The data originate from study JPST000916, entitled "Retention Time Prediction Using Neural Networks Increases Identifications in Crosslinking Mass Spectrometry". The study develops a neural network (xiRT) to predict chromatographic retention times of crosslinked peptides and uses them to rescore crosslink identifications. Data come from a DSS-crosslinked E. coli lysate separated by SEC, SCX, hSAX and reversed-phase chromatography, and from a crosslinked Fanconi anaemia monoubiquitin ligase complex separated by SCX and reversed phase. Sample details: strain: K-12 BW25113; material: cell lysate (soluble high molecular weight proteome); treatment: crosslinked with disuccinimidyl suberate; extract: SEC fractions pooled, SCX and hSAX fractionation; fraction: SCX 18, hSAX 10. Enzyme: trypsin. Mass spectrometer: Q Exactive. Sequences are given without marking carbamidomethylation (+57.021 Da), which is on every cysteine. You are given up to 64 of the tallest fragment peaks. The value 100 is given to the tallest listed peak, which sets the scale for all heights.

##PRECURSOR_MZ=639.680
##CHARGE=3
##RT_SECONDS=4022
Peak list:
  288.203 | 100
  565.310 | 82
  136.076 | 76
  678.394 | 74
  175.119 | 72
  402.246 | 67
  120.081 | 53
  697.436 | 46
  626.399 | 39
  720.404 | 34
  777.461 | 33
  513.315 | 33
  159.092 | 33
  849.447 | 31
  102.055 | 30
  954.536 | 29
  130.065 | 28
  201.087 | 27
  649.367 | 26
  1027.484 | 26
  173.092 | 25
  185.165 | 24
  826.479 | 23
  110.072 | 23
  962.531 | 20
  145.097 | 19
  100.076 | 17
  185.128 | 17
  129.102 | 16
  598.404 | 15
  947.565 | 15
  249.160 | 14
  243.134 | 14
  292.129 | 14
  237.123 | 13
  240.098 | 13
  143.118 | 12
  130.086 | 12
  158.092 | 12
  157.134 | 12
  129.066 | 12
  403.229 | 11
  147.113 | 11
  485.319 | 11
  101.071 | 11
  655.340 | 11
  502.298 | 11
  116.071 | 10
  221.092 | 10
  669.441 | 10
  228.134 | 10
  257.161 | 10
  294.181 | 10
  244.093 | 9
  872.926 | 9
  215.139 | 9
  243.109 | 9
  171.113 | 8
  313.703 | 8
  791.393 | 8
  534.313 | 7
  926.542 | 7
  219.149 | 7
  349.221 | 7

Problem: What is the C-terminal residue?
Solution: It is arginine (R).

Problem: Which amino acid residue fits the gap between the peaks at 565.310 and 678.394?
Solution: A residue mass of 113.084, that of leucine or isoleucine (L/I), matches the observed gap of 113.084.

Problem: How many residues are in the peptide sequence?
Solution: The peptide is 17 residues long.

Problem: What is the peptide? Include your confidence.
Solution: LAVQNEWEGLVIYGAVR (near certain)

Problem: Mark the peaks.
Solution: 101.071: immonium Q, 102.055: immonium E, 136.076: immonium Y, 157.134: a2, 158.092: y1-NH3, 159.092: immonium W, 175.119: y1, 185.128: b2, 228.134: internal GAV, 257.161: y2-NH3, 292.129: internal YGA, 402.246: y4, 565.310: y5, 655.340: b6, 678.394: y6, 777.461: y7, 947.565: y9, 1027.484: b9